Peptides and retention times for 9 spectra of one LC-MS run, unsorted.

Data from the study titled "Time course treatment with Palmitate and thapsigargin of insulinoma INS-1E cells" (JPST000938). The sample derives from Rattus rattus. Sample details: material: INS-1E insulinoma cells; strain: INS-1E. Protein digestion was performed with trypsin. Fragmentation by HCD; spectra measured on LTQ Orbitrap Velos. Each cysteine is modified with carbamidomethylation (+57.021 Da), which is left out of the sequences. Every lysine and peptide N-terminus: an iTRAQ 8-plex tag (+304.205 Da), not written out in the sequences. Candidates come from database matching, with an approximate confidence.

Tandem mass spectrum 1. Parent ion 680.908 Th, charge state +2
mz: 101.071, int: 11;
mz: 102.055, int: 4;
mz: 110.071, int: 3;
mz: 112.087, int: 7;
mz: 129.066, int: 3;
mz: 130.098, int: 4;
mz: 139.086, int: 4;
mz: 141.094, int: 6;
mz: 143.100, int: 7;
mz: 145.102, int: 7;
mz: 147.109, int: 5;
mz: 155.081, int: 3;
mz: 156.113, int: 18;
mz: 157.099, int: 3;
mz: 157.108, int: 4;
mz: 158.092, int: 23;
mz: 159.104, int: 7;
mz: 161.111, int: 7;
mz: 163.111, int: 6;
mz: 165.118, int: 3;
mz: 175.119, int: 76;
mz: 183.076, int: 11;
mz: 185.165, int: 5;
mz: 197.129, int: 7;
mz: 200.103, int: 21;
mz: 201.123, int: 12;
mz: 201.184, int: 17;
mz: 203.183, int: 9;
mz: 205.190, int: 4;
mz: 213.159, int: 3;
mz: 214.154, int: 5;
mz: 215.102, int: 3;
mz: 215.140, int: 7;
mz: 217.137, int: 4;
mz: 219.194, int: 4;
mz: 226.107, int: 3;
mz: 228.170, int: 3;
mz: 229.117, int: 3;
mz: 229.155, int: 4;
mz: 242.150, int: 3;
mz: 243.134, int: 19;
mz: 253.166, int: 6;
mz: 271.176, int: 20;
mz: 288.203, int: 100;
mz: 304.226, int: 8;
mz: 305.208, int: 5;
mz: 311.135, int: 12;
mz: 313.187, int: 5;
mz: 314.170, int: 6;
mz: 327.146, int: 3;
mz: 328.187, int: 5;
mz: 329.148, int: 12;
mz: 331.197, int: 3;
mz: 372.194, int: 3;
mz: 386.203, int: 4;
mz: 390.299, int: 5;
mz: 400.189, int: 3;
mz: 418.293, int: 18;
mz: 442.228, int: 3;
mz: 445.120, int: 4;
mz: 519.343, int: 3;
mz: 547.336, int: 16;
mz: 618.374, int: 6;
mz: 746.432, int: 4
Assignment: LEAQLVDLR
Confidence: 99%
Runners-up: nothing close
Assigned peaks: 101.07 immonium Q, 102.06 immonium E, 112.09 immonium R-NH3, 157.11 y1-H2O, 158.09 y1-NH3, 175.12 y1, 185.17 int. LV-CO, 200.10 int. AQ, 201.12 int. DL-CO, 213.16 int. LV, 214.15 int. QL-CO, 215.10 int. VD, 229.12 int. DL, 242.15 int. QL, 243.13 y4-NH3++, 271.18 y2-NH3, 288.20 y2, 305.21 intact tag, 311.14 int. EAQ-H2O, 313.19 int. AQL, 328.19 int. LVD, 329.15 int. EAQ, 386.20 y3-NH3, 390.30 a1, 418.29 b1, 442.23 int. EAQL, 519.34 a2, 547.34 b2, 618.37 b3, 746.43 b4
RT (min): 68.5

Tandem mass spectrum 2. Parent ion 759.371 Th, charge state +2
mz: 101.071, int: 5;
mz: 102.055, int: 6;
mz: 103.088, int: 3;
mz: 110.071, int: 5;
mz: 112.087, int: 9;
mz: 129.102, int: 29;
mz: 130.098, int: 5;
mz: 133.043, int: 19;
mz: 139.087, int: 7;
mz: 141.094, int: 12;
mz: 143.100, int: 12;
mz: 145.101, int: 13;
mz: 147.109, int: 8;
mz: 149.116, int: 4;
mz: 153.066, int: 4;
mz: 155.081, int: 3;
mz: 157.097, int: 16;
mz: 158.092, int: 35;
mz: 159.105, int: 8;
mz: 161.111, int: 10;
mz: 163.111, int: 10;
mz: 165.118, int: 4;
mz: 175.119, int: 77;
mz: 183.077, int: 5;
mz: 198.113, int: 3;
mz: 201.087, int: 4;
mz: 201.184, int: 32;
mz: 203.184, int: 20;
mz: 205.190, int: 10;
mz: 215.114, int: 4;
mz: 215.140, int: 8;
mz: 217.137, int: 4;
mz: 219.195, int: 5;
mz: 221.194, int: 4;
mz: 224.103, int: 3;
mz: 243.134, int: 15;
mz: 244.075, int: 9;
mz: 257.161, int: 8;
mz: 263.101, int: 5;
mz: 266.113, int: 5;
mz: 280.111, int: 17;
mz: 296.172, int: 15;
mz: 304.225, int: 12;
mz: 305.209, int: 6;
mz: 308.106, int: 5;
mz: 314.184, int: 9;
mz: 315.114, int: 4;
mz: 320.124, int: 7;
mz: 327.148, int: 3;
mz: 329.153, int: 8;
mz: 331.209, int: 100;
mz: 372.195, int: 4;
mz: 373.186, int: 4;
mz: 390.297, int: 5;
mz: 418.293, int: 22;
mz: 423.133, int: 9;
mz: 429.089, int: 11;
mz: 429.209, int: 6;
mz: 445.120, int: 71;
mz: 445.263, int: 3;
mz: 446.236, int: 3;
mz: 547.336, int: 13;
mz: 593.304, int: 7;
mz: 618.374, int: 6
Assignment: LEAM[Oxidation]CFDGVR
Confidence: 99%
Runners-up: nothing close
Assigned peaks: 102.06 immonium E, 112.09 immonium R-NH3, 133.04 immonium C(cam), 158.09 y1-NH3, 175.12 y1, 257.16 y2-NH3, 305.21 intact tag, 314.18 y3-NH3, 320.12 int. FDG, 331.21 y3, 418.29 b1, 423.13 int. CFD, 429.21 y4-NH3, 446.24 y4, 547.34 b2, 593.30 y5, 618.37 b3
RT (min): 54.0

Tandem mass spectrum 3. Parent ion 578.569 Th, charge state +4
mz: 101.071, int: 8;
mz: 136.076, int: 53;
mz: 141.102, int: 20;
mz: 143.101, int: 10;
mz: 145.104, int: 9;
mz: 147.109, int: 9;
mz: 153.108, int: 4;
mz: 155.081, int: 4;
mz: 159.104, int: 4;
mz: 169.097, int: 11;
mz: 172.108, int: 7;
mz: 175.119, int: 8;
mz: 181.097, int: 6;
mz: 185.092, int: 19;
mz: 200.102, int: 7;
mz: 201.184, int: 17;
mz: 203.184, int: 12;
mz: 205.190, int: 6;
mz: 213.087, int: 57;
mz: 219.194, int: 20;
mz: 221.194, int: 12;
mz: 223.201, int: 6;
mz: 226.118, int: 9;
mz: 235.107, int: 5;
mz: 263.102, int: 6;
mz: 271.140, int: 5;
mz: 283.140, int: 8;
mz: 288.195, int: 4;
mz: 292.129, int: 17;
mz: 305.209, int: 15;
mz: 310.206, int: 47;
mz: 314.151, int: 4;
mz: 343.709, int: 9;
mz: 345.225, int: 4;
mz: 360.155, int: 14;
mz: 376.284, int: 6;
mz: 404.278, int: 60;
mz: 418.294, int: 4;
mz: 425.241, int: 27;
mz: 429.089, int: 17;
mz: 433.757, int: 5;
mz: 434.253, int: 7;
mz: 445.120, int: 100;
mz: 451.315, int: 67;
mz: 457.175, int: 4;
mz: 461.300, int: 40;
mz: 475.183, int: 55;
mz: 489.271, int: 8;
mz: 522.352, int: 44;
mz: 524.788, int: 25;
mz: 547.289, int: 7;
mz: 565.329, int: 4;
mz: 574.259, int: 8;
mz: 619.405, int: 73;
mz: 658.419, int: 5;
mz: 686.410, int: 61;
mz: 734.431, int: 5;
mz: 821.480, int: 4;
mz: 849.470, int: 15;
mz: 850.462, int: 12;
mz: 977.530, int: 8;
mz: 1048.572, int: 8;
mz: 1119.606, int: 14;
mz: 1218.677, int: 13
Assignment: VGPQYQAAVPDFDPAK
Confidence: 99%
Runners-up: nothing close
Assigned peaks: 101.07 immonium Q, 136.08 immonium Y, 141.10 int. PA-CO, 155.08 int. GP, 169.10 int. PA, 172.11 int. QA-CO, 185.09 int. PD-CO, 200.10 int. QA, 213.09 int. PD, 226.12 int. PQ, 235.11 int. DF-CO, 263.10 int. DF, 271.14 int. QAA, 283.14 int. GPQ, 292.13 int. QY, 305.21 intact tag, 310.21 y3++, 360.16 int. PDF, 376.28 a1, 404.28 b1, 451.32 y1, 461.30 b2, 475.18 int. PDFD, 522.35 y2, 547.29 y7++, 619.41 y3, 658.42 a4, 686.41 b4, 734.43 y4, 821.48 a5, 849.47 b5, 850.46 b5 M+1, 977.53 b6, 1048.57 b7, 1119.61 b8, 1218.68 b9
RT (min): 63.6

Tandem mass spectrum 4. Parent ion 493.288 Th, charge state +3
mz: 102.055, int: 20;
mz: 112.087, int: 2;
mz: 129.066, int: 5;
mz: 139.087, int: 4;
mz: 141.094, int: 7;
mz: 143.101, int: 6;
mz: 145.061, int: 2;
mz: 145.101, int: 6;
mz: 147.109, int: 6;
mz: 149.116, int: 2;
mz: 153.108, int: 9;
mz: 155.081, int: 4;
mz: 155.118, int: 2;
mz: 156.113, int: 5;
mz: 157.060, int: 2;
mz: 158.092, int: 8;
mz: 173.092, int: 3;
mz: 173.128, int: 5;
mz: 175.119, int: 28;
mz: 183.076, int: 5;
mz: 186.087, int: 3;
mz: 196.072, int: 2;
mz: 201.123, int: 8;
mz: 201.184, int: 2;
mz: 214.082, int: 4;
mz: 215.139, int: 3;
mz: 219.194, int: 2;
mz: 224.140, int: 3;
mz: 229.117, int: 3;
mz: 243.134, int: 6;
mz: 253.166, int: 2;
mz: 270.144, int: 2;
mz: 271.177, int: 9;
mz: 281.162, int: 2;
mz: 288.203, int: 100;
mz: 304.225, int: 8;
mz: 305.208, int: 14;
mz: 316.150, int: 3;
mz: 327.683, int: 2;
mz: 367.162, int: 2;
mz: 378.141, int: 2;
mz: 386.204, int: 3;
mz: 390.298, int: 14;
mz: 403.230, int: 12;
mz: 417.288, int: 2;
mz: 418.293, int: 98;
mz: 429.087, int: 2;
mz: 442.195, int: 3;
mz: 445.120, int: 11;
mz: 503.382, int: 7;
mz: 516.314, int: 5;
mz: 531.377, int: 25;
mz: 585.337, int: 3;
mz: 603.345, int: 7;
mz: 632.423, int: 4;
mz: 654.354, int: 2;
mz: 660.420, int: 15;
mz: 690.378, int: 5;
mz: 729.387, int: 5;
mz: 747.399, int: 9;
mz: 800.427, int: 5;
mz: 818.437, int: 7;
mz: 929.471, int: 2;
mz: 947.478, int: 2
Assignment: LLEAGSSLDLR
Confidence: 99%
Runners-up: nothing close
Assigned peaks: 102.06 immonium E, 112.09 immonium R-NH3, 129.07 int. AG, 145.06 int. GS, 158.09 y1-NH3, 173.13 int. SL-CO, 175.12 y1, 201.12 int. SL, 215.14 int. LE-CO, 229.12 int. LD, 243.13 int. LE, 271.18 y2-NH3, 288.20 y2, 305.21 intact tag, 316.15 int. SLD, 386.20 y3-NH3, 390.30 a1, 403.23 y3, 418.29 b1, 503.38 a2, 516.31 y4, 531.38 b2, 585.34 y5-H2O, 603.35 y5, 632.42 a3, 660.42 b3, 690.38 y6, 729.39 y7-H2O, 747.40 y7, 800.43 y8-H2O, 818.44 y8, 929.47 y9-H2O, 947.48 y9
RT (min): 70.4

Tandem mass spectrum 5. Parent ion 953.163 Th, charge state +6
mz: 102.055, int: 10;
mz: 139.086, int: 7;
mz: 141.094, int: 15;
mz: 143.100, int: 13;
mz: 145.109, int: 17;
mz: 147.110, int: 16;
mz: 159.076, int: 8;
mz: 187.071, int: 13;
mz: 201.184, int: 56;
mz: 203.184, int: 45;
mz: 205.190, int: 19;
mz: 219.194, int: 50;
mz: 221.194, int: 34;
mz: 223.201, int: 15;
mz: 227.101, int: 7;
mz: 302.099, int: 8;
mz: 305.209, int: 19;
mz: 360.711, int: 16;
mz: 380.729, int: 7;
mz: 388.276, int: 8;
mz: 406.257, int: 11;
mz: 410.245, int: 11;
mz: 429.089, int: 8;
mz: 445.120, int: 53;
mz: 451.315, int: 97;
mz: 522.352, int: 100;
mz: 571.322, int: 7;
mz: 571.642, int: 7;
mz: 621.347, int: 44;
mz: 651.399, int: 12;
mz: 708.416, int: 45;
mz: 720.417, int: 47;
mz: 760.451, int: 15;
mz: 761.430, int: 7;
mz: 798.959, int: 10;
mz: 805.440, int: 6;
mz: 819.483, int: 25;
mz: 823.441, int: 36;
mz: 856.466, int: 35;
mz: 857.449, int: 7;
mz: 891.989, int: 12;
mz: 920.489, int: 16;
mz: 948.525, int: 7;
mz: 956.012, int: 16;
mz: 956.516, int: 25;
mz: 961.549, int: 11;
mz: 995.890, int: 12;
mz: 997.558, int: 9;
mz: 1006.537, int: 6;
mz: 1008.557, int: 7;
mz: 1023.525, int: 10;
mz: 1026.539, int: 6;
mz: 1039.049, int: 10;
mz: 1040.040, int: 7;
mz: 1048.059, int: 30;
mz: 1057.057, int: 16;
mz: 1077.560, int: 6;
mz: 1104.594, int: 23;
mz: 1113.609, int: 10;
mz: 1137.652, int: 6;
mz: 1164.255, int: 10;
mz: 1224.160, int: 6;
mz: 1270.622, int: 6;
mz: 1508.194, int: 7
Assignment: TTNVVEESKDAGATTIPETKPEVVKGECNM[Oxidation]ENAENGEAK
Confidence: 99%
Runners-up: nothing close
Assigned peaks: 102.06 immonium E, 159.08 int. DA-CO, 187.07 int. DA, 227.10 int. PE, 305.21 intact tag, 406.26 b1, 451.32 y1, 522.35 y2, 621.35 b3, 651.40 y3, 708.42 y4, 720.42 b4, 760.45 int. PETK, 798.96 b9++, 805.44 y5-NH3, 819.48 b5, 856.47 b10++, 891.99 b11++, 920.49 b12++, 948.53 b6, 956.01 b13++, 956.52 b13++ M+1, 995.89 b20+++, 1006.54 b14++, 1048.06 b15-H2O++, 1057.06 b15++, 1077.56 b7, 1104.59 b16-H2O++, 1113.61 b16++
RT (min): 55.3

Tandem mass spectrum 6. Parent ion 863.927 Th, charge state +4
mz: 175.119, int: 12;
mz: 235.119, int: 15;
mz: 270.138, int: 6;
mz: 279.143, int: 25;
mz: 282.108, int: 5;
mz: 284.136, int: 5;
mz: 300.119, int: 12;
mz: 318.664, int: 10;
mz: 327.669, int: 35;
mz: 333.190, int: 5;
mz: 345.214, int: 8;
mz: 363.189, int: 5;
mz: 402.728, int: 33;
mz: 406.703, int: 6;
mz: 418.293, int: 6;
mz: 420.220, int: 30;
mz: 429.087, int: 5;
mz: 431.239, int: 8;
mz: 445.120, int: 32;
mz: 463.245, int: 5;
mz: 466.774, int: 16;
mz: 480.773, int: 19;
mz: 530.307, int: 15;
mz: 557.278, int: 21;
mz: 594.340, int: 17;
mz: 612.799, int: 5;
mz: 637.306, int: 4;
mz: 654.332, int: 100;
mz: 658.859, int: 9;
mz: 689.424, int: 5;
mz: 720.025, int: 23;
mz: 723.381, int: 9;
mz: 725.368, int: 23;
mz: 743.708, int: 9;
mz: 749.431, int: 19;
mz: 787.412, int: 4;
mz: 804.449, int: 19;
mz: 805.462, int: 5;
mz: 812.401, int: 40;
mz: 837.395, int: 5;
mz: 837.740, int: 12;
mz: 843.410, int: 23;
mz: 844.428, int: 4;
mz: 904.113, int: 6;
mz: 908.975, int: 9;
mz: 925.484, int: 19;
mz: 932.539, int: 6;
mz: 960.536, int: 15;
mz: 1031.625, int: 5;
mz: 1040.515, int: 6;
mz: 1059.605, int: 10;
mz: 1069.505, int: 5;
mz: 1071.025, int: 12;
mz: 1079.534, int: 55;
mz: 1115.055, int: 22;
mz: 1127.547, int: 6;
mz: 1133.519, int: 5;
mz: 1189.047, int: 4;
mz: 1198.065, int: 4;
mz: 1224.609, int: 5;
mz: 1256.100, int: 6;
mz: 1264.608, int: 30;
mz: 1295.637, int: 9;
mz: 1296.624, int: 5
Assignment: IRDDGVVQEEQSRPEDAPSDLSAPHSSAR
Confidence: 99%
Runners-up: nothing close
Assigned peaks: 175.12 y1, 235.12 int. PH, 270.14 y5-H2O++, 279.14 y5++, 282.11 int. PSD-H2O, 300.12 int. PSD, 318.66 y6-H2O++, 327.67 y6++, 333.19 y3, 345.21 b3++, 363.19 y7++, 402.73 b4++, 406.70 y8++, 418.29 b1, 420.22 y4, 431.24 b5++, 463.25 y9++, 480.77 b6++, 530.31 b7++, 557.28 y5, 594.34 b8++, 612.80 y12++, 637.31 y6-NH3, 654.33 y6, 658.86 b9++, 689.42 b3, 720.03 b16+++, 723.38 b10++, 725.37 y7, 743.71 b17+++, 787.41 b11++, 804.45 b4, 805.46 b4 M+1, 812.40 y8, 843.41 b20+++, 908.98 b13++, 925.48 y9, 932.54 a6, 960.54 b6, 1031.63 a7, 1040.52 y10, 1059.61 b7, 1071.03 b16-NH3++, 1079.53 b16++, 1115.06 b17++, 1127.55 y11, 1133.52 y21++, 1189.05 y22-NH3++, 1224.61 y12, 1256.10 b20-NH3++, 1264.61 b20++, 1295.64 y13, 1296.62 y24++
RT (min): 44.4

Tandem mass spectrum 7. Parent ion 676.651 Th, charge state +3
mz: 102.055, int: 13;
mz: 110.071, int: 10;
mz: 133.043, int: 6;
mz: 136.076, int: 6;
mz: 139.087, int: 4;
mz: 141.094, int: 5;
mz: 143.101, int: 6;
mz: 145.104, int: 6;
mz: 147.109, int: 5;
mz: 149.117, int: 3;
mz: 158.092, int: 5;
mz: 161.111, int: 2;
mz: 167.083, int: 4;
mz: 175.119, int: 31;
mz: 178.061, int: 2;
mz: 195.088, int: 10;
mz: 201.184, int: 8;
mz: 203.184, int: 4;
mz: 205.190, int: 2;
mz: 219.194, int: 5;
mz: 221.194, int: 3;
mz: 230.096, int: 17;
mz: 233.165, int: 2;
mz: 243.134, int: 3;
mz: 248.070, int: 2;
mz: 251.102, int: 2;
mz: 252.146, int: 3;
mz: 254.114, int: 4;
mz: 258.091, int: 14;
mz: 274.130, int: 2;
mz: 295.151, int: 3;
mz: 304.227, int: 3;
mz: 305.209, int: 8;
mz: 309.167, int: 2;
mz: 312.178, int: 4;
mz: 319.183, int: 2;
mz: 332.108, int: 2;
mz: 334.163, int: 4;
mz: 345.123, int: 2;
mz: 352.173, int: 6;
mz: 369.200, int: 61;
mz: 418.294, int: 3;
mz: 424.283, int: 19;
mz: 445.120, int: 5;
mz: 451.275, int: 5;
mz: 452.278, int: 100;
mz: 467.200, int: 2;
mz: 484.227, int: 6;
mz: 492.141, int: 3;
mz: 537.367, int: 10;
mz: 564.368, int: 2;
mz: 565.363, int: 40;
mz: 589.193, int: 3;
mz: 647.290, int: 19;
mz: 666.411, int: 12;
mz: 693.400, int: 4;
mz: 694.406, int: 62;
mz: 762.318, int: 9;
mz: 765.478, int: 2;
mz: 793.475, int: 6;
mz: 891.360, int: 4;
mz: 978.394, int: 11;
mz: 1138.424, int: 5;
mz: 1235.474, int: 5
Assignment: FIEVPCSEDYDGHR
Confidence: 99%
Runners-up: nothing close
Assigned peaks: 102.06 immonium E, 110.07 immonium H, 133.04 immonium C(cam), 136.08 immonium Y, 158.09 y1-NH3, 175.12 y1, 195.09 int. GH, 230.10 int. PC-CO, 243.13 int. IE, 248.07 int. CS, 258.09 int. PC, 295.15 y2-NH3, 305.21 intact tag, 312.18 y2, 332.11 int. SED, 345.12 int. PCS, 352.17 y3-NH3, 369.20 y3, 424.28 a1, 452.28 b1, 467.20 y4-NH3, 484.23 y4, 492.14 int. CSED, 537.37 a2, 565.36 b2, 589.19 int. PCSED, 647.29 y5, 666.41 a3, 694.41 b3, 762.32 y6, 765.48 a4, 793.48 b4, 891.36 y7, 978.39 y8, 1138.42 y9, 1235.47 y10
RT (min): 58.9

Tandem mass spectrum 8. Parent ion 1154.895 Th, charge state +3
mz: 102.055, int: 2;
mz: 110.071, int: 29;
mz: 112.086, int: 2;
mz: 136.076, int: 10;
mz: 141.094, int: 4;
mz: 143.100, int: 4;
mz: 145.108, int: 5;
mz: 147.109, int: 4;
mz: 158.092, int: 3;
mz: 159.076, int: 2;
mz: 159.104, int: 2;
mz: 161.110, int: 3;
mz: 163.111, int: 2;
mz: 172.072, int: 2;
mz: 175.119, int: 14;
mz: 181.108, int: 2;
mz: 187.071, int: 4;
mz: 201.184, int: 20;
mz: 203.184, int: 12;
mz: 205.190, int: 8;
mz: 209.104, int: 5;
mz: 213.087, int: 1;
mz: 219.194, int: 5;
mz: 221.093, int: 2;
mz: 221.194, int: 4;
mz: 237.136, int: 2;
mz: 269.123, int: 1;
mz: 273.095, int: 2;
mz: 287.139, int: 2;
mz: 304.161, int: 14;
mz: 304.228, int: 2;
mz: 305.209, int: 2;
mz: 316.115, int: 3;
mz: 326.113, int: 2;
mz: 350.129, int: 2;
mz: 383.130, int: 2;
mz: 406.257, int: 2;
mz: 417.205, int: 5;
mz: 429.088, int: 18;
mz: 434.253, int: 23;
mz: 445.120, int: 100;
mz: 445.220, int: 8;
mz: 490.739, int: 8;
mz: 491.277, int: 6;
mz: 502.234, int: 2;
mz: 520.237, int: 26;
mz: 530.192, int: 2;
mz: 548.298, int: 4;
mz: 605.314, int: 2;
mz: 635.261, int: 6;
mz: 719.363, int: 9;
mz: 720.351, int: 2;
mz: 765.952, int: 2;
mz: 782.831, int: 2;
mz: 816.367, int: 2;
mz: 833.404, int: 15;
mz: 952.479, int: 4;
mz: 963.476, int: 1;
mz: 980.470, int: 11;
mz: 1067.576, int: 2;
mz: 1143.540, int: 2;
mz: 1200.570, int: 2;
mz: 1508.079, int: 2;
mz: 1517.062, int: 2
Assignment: EGGGNNFYGEEM[Oxidation]VHALEQLKDSEER
Confidence: 99%
Runners-up: nothing close
Assigned peaks: 102.06 immonium E, 110.07 immonium H, 112.09 immonium R-NH3, 136.08 immonium Y, 158.09 y1-NH3, 159.08 int. GE-CO, 172.07 int. GN, 175.12 y1, 181.11 int. HA-CO, 187.07 int. GE, 209.10 int. HA, 221.09 int. YG, 237.14 int. VH, 287.14 y2-NH3, 304.16 y2, 305.21 intact tag, 316.12 int. GEE, 350.13 int. YGE, 406.26 a1, 434.25 b1, 491.28 b2, 502.23 y4-H2O, 520.24 y4, 548.30 b3, 605.31 b4, 635.26 y5, 719.36 b5, 816.37 b6-NH3, 833.40 b6, 952.48 a7, 980.47 b7, 1067.58 y6, 1143.54 b8, 1200.57 b9
RT (min): 66.9

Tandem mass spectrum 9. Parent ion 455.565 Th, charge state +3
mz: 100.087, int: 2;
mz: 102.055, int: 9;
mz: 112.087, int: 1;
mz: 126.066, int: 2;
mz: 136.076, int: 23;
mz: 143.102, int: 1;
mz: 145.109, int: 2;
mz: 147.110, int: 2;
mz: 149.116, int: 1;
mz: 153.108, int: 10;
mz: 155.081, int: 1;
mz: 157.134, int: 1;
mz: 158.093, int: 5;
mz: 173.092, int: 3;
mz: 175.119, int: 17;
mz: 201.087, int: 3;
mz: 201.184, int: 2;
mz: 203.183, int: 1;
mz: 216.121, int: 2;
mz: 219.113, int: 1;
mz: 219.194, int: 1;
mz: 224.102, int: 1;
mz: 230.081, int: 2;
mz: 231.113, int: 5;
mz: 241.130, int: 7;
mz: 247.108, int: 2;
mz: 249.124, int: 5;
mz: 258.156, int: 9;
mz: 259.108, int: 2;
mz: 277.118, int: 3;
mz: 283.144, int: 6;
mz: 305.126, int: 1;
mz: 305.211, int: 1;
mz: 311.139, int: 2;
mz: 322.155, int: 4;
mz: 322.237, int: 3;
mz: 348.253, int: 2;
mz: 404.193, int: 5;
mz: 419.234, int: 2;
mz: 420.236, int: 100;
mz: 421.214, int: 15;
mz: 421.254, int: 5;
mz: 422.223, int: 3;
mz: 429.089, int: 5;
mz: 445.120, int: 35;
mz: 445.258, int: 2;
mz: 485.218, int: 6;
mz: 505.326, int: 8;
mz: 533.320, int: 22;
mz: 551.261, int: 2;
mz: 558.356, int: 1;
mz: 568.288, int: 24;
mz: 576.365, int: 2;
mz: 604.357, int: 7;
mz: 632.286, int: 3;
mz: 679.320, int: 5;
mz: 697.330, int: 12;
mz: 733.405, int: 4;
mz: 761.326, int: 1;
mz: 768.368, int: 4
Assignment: DLAEFYM[Oxidation]R
Confidence: 99%
Runners-up: nothing close
Assigned peaks: 102.06 immonium E, 112.09 immonium R-NH3, 136.08 immonium Y, 158.09 y1-NH3, 173.09 int. AE-CO, 175.12 y1, 201.09 int. AE, 249.12 int. EF-CO, 258.16 y2-CH4SO, 259.11 int. EF-H2O, 277.12 int. EF, 283.14 int. FY-CO, 305.13 y2-NH3, 305.21 intact tag, 311.14 int. FY, 322.16 y2, 420.24 b1, 421.21 y3-CH4SO, 422.22 y3-CH4SO M+1, 485.22 y3, 505.33 a2, 533.32 b2, 568.29 y4-CH4SO, 576.37 a3, 604.36 b3, 632.29 y4, 697.33 y5-CH4SO, 733.41 b4, 761.33 y5, 768.37 y6-CH4SO
RT (min): 59.8